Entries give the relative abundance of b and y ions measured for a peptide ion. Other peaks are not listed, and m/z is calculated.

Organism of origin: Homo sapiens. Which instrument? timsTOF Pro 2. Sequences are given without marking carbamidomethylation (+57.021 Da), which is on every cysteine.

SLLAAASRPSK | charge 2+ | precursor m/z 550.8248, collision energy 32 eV
314.207 64 b3
331.198 55 y3
456.282 33 b5
527.319 100 b6
614.351 48 b7
787.442 36 y8
900.526 50 y9

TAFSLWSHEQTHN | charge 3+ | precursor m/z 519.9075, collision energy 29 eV
270.120 35 y2
371.167 28 y3
383.167 18 y6²⁺
499.226 40 y4
519.723 39 y8²⁺
619.781 38 y10²⁺
628.269 33 y5
693.315 100 y11²⁺
728.834 41 y12²⁺
765.327 40 y6
852.359 30 y7
1038.439 27 y8
1187.548 14 b10

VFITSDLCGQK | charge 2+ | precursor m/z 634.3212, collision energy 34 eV
275.171 84 y2
332.193 88 y3
461.276 87 b4
492.223 100 y4
605.308 70 y5
720.334 39 y6
807.367 40 y7
908.414 48 y8
1021.498 45 y9
1168.567 33 y10

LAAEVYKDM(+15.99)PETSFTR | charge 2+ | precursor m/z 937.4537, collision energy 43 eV
385.208 34 b4
484.277 38 b5
611.315 34 y5
647.340 39 b6
740.357 41 y6
837.410 45 y7
890.462 100 b8
984.445 60 y8
1227.567 40 y10

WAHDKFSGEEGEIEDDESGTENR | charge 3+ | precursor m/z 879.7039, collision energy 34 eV
510.210 11 b4
529.738 90 b9²⁺
576.226 73 y10²⁺
663.306 38 y6
743.833 100 b13²⁺
808.355 57 b14²⁺
865.868 31 b15²⁺
907.375 68 y8
1151.445 24 y10
1187.512 27 b10
1264.529 25 y11

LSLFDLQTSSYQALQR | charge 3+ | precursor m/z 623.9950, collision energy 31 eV
303.178 72 y2
461.276 64 b4
487.299 100 y4
527.270 90 y9²⁺
576.303 52 b5
591.299 75 y10²⁺
615.357 52 y5
689.387 31 b6
778.421 80 y6
817.445 64 b7
865.453 43 y7
918.493 34 b8
952.485 68 y8
1005.525 51 b9
1053.532 23 y9
1181.591 44 y10

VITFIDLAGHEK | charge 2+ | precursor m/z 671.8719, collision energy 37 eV
213.160 83 b2
276.155 59 y2
314.207 74 b3
413.214 92 y3
461.276 72 b4
470.236 73 y4
541.273 62 y5
654.357 82 y6
689.387 65 b6
769.384 89 y7
802.471 74 b7
882.468 88 y8
1029.536 100 y9
1130.584 93 y10

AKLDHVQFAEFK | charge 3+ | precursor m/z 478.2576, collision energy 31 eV
294.181 100 y2
423.224 58 y3
494.261 54 y4
503.261 70 y8²⁺
505.775 61 b9²⁺
560.775 65 y9²⁺
565.309 52 b5
570.296 84 b10²⁺
617.317 68 y10²⁺
641.329 28 y5
664.378 43 b6
681.364 33 y11²⁺
769.388 80 y6
792.436 19 b7
868.456 58 y7
1139.584 39 b10
1233.626 36 y10